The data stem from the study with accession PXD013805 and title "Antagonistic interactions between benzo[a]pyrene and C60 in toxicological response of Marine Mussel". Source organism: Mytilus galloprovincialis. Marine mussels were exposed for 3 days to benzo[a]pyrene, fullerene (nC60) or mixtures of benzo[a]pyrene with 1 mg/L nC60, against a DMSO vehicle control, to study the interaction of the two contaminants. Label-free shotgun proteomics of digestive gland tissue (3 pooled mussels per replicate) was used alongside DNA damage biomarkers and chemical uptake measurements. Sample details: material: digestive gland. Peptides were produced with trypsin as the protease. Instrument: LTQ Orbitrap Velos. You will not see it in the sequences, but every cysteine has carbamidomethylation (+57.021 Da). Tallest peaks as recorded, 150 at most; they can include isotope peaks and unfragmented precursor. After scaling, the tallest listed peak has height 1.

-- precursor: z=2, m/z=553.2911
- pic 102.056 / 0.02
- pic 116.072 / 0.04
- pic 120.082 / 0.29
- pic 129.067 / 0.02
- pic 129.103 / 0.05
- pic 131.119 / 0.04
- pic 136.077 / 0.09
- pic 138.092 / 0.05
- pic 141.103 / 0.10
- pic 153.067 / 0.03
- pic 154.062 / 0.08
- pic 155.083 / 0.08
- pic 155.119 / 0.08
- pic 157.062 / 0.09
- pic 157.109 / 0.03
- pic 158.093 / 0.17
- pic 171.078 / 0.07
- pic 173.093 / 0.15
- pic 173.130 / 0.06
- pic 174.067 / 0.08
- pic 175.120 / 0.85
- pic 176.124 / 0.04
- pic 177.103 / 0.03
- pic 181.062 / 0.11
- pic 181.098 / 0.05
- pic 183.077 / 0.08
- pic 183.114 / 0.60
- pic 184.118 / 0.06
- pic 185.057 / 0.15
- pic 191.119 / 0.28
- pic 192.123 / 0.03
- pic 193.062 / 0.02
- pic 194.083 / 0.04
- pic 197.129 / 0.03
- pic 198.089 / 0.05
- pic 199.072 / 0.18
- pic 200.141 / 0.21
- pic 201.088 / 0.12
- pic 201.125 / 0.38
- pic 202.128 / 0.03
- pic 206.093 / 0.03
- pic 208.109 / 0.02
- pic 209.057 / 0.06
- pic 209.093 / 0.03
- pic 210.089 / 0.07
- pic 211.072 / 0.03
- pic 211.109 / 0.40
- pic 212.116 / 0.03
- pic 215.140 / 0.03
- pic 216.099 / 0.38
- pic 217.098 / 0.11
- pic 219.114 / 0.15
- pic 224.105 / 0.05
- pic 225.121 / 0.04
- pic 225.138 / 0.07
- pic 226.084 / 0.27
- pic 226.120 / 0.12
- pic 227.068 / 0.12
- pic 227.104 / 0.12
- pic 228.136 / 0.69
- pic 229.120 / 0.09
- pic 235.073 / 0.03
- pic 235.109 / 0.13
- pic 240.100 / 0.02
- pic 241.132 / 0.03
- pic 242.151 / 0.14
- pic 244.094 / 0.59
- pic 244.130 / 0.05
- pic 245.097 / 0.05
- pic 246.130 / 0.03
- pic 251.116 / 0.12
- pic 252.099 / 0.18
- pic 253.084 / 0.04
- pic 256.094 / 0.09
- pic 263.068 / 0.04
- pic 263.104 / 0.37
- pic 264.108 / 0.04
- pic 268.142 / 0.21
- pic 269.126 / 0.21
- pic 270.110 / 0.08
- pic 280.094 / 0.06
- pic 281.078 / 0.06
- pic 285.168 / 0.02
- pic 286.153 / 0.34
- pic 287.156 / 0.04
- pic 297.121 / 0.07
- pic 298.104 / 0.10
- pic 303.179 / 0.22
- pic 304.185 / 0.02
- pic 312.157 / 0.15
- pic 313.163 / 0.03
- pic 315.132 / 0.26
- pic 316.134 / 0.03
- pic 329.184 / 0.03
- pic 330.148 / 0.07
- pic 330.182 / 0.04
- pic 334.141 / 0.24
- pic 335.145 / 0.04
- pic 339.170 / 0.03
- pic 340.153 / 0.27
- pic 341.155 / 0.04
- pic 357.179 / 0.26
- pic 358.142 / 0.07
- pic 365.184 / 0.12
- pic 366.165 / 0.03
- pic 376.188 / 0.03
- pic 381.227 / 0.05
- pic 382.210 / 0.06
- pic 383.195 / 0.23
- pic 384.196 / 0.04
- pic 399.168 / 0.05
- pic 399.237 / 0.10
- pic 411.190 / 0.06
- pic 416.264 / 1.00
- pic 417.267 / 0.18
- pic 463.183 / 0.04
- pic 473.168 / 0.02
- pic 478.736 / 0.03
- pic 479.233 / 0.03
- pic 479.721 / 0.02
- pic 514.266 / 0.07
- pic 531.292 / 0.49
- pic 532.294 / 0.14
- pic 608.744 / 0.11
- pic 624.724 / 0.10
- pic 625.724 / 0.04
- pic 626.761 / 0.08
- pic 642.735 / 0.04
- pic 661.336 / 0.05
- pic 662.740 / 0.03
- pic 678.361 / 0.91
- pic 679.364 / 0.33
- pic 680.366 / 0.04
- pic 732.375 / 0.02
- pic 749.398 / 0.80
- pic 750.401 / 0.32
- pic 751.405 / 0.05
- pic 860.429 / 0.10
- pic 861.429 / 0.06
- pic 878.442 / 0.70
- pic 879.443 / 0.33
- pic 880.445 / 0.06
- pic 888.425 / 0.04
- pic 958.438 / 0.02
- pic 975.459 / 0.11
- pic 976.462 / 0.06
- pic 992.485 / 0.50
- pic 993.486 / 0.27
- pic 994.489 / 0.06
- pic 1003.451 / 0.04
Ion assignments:
102.056 → imm(E)
120.082 → imm(F)
157.109 → y(1)-H2O
158.093 → y(1)-NH3
173.093 → internal-EA-CO
175.120 → y(1)
176.124 → y(1) M+1
183.077 → internal-EA-H2O
191.119 → internal-AF-CO
192.123 → internal-AF-CO M+1
200.141 → a(2)
201.088 → internal-EA
201.125 → internal-DL-CO
202.128 → internal-DL-CO M+1
211.109 → b(2)-NH3
216.099 → internal-NE-CO
219.114 → internal-AF
226.084 → internal-NE-H2O
228.136 → b(2)
229.120 → internal-DL
235.109 → internal-FD-CO
242.151 → internal-LQ
244.094 → internal-NE
245.097 → internal-NE M+1
263.104 → internal-FD
264.108 → internal-FD M+1
285.168 → y(2)-H2O
286.153 → y(2)-NH3
287.156 → y(2)-NH3 M+1
297.121 → internal-NEA-H2O
303.179 → y(2)
304.185 → y(2) M+1
315.132 → internal-NEA
316.134 → internal-NEA M+1
329.184 → a(3)
334.141 → internal-AFD
335.145 → internal-AFD M+1
339.170 → b(3)-H2O
340.153 → b(3)-NH3
341.155 → b(3)-NH3 M+1
357.179 → b(3)
376.188 → internal-FDL
399.237 → y(3)-NH3
411.190 → b(4)-NH3
416.264 → y(3)
417.267 → y(3) M+1
463.183 → internal-EAFD
514.266 → y(4)-NH3
531.292 → y(4)
532.294 → y(4) M+1
661.336 → y(5)-NH3
678.361 → y(5)
679.364 → y(5) M+1
680.366 → y(5) M+2
732.375 → y(6)-NH3
749.398 → y(6)
750.401 → y(6) M+1
751.405 → y(6) M+2
860.429 → y(7)-H2O
861.429 → y(7)-H2O M+1
878.442 → y(7)
879.443 → y(7) M+1
880.445 → y(7) M+2
975.459 → y(8)-NH3
976.462 → y(8)-NH3 M+1
992.485 → y(8)
993.486 → y(8) M+1
994.489 → y(8) M+2
Candidate: INEAFDLQR
Estimated probability: 99%
Formula: C48H76N14O16; Calculated monoisotopic mass: 1104.5564 Da; Intensity explained: 71%; Backbone bonds with an ion: 8 of 8; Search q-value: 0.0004; Protein match: S-(Hydroxymethyl)glutathione dehydrogenase / alcohol dehydrogenase (MGAL_10B048881, A0A8B6HNM7); Location: 358-366; Taxon: Mytilus galloprovincialis; Measured neutral mass: 1104.568 Da